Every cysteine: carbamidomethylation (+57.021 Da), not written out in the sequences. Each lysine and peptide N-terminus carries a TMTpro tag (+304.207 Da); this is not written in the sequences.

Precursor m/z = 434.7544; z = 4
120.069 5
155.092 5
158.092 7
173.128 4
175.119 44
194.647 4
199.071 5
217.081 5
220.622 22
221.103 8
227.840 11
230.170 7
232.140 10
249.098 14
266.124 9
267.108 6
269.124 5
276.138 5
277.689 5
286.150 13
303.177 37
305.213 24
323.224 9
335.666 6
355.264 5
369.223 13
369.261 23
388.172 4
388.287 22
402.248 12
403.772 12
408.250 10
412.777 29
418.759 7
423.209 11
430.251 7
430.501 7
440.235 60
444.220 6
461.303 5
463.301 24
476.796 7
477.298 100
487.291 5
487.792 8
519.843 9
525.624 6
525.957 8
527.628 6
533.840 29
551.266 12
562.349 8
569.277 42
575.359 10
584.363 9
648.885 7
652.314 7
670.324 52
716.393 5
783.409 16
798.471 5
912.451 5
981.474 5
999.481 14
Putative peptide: KSELTEHQR
Match probability: 0.99
Modified residues: only the fixed ones
Formula: C62[13C]14H128N18[15N]4O23
Intensity explained: 72%
Backbone bonds with an ion: 8 of 8
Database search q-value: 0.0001
Source protein: Zinc finger protein 649 (ZNF649, Q9BS31)
Taxon: Homo sapiens
Neutral mass: 1734.988 Da
Order not fixed by the main ion series: none
Annotated peaks: 175.119 is y1+, 303.177 is y2+, 440.235 is y3+, 220.622 is y3++, 569.277 is y4+, 670.324 is y5+, 335.666 is y5++, 783.409 is y6+, 912.451 is y7+, 999.481 is y8+, 369.261 is b1++, 412.777 is b2++, 477.298 is b3++, 533.840 is b4++, 584.363 is b5++, 648.885 is b6++, 158.092 is y1-NH3+, 286.150 is y2-NH3+, 423.209 is y3-NH3+, 551.266 is y4-H2O+, 276.138 is y4-H2O++, 652.314 is y5-H2O+, 981.474 is y8-H2O+, 403.772 is b2-H2O++, 575.359 is b5-H2O++, 430.251 is precursor-H2O++++, 430.501 is precursor-NH3++++, 199.071 is int. SE-H2O, 217.081 is int. SE, 249.098 is int. EH-H2O, 266.124 is int. HQ, 267.108 is int. EH, 305.213 is cleaved tag

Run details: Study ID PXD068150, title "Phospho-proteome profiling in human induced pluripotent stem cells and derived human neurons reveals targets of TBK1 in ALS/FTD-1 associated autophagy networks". Sample: Homo sapiens. Experimental condition: method: TMTpro 18-plex, Orbitrap HCD MS2. Protease used: trypsin. The method of fragmentation was HCD.